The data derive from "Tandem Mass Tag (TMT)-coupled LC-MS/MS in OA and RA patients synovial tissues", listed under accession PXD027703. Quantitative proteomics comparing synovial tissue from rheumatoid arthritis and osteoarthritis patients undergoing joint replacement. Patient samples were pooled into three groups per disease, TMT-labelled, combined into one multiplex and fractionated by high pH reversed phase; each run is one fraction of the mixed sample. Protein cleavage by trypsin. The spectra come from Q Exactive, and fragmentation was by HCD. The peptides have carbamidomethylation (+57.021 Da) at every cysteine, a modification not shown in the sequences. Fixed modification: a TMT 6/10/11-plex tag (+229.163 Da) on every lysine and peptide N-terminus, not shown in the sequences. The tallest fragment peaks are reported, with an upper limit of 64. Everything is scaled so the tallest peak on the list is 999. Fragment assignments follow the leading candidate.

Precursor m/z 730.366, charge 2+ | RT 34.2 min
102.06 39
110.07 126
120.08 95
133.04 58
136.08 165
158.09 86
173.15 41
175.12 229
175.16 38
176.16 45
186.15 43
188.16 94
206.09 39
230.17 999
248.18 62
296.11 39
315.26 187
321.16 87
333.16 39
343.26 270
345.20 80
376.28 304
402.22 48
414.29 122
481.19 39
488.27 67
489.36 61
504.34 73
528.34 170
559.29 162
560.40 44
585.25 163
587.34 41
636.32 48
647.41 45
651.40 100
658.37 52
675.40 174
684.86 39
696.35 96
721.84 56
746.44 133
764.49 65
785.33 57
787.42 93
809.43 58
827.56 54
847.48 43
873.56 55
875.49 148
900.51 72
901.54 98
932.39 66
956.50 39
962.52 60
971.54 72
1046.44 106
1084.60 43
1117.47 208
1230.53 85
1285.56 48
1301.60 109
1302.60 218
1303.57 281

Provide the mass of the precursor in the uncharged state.
Neutral mass: 1458.717 Da; formula: (m/z − 1.00728) × 2.

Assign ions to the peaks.
immonium E 102.06
immonium F 120.08
immonium C(cam) 133.04
immonium Y 136.08
y1-NH3 158.09
y1 175.12
cleaved tag 230.17
a1 315.26
y2-NH3 321.16
int(ANF) 333.16
b1 343.26
b2 414.29
y3-NH3 481.19
b3 528.34
y4 585.25
a4 647.41
b4-NH3 658.37
b4 675.40
b5 746.44
y6 785.33
a6 847.48
b6 875.49
y7 932.39
b7 962.52
y8 1046.44
y9 1117.47

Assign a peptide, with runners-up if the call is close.
LANFAESCYR
How sure: 0.99